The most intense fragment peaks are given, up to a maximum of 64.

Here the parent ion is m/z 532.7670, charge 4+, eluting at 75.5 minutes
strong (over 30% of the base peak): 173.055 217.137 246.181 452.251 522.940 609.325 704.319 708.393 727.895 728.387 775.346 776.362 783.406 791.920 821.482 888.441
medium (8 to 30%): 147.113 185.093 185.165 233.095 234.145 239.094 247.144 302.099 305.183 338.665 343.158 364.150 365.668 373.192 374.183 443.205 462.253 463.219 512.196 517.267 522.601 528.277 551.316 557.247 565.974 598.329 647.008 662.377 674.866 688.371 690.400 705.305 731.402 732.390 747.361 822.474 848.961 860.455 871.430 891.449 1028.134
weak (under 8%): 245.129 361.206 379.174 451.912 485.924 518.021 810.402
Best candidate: [Carbamyl]-EEMLQMIRHGATHVFASK (0.99)
Elemental formula: C91H146N28O27S2
Share of listed intensity explained: 29%
Organism: Homo sapiens
Measured neutral mass: 2127.039 Da
Peak annotations:
147.113 → y_1
234.145 → y_2
305.183 → y_3
452.251 → y_4
551.316 → y_5
688.371 → y_6
860.455 → y_8
662.377 → y_12^2
727.895 → y_13^2
791.920 → y_14^2
528.277 → y_14^3
565.974 → y_15^3
173.055 → b_1
302.099 → b_2
783.406 → y_14-NH3^2
373.192 → int. MLQ

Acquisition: The sample was taken from Homo sapiens. Sample conditions: strain: U2OS; treatment: untreated; time: 0 h; extract: His10-SUMO-2 conjugate purification (denaturing). Proteins were cut into peptides with trypsin. Fragmentation type: HCD.